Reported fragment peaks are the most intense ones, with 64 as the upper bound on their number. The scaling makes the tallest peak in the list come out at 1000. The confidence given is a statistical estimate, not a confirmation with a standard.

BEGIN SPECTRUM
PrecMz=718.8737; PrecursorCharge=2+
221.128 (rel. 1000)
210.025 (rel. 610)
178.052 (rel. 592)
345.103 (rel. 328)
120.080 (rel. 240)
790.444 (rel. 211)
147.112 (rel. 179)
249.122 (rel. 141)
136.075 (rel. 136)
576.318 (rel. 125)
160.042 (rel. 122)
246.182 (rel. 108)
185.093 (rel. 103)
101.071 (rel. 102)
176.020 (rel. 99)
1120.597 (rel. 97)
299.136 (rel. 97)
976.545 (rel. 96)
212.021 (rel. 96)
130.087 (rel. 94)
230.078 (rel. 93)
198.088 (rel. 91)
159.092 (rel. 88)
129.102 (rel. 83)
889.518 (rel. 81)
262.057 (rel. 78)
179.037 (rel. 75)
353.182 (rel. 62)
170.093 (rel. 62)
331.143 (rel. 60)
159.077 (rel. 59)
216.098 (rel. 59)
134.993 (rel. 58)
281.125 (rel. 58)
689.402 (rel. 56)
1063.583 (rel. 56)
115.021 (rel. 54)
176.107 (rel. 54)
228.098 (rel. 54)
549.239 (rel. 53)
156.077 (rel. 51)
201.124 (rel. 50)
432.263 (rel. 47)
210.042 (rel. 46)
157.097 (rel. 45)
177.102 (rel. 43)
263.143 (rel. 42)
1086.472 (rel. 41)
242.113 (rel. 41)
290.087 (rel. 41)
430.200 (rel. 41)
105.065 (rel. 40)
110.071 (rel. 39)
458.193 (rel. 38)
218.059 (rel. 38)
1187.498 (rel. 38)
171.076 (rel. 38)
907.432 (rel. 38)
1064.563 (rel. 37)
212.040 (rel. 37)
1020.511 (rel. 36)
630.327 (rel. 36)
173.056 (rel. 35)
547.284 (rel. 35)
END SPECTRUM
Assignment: GGTTGSSVTLGC(cam)LVK
Assignment confidence: confident
Close rivals: none close
PTMs: carbamidomethylation on C12
Molecular formula: C59H105N17O22S
Intensity explained: 21%
Assigned peaks:
| m/z | ion |
|---|---|
| 129.10 | y1-18 |
| 130.09 | y1-17 |
| 147.11 | y1 |
| 198.09 | b3-18 |
| 216.10 | b3 |
| 246.18 | y2 |
| 299.14 | b4-18 |
| 576.32 | y5 |
| 689.40 | y6 |
| 790.44 | y7 |
| 889.52 | y8 |
| 976.55 | y9 |
| 1063.58 | y10 |
| 1120.60 | y11 |

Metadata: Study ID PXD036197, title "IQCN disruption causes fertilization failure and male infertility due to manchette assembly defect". Material from Mus musculus was analysed. Sample conditions: strain: C57BL/6J; material: testis; time: 8 weeks of age; extract: calmodulin immunoprecipitation eluate. The enzyme used for digestion was trypsin. The mass spectrometer used for acquisition was Q Exactive HF. Processing: isotope clusters collapsed and converted to charge 1; other peaks left as measured.